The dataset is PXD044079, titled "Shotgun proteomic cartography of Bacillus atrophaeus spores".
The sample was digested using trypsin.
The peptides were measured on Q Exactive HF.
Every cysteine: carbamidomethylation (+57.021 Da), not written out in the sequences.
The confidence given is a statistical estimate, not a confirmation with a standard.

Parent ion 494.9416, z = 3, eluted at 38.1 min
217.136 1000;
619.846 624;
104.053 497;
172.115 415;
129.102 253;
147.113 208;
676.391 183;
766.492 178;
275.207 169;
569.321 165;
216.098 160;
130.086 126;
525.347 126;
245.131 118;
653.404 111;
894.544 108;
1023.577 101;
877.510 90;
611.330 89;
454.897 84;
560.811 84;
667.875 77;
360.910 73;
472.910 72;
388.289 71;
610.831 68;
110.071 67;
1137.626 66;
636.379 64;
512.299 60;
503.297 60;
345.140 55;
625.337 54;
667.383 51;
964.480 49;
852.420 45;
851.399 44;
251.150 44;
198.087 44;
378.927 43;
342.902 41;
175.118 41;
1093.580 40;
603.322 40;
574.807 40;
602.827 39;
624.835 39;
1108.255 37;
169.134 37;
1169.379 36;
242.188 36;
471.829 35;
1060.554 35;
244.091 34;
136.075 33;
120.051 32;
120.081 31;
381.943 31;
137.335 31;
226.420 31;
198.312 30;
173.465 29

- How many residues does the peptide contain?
  12 residues long.

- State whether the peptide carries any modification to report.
  Modifications to report: none.

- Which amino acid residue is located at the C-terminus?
  It is lysine (K).

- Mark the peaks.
  147.113 [y1 +K], 275.207 [y2 +K], 388.289 [y3 +L], 525.347 [y4 +H], 653.404 [y5 +Q], 766.492 [y6 +L], 894.544 [y7 +Q], 1023.577 [y8 +E], 512.299 [y8++], 1137.626 [y9 +N], 569.321 [y9++], 619.846 [y10++ +T], 676.391 [y11++ +L], 245.131 [b2 +ML], 129.102 [y1-H2O], 130.086 [y1-NH3], 636.379 [y5-NH3], 877.510 [y7-NH3], 503.297 [y8-H2O++], 560.811 [y9-NH3++], 610.831 [y10-H2O++], 611.330 [y10-NH3++], 667.383 [y11-H2O++], 667.875 [y11-NH3++], 217.136 [a2], 198.087 [int TN-H2O], 216.098 [int TN], 242.188 [int LK], 244.091 [int NE], 251.150 [int HL], 345.140 [int TNE], 104.053 [imm M], 110.071 [imm H]

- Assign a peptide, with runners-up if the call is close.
  MLTNEQLQHLKK, near certain

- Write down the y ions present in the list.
  y1, y2, y3, y4, y5, y6, y7, y8, y9, y10 and y11.

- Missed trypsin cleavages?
  The enzyme failed to cut after K11, giving a count of 1.

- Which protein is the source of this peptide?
  Zinc finger DksA/TraR C4-type domain-containing protein (BATR1942_13230, A0ABN3ZFH5), residues 1 to 12.

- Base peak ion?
  Identity of m/z 217.136: a2 - the first 2 residues (ML), charge 1+, minus CO.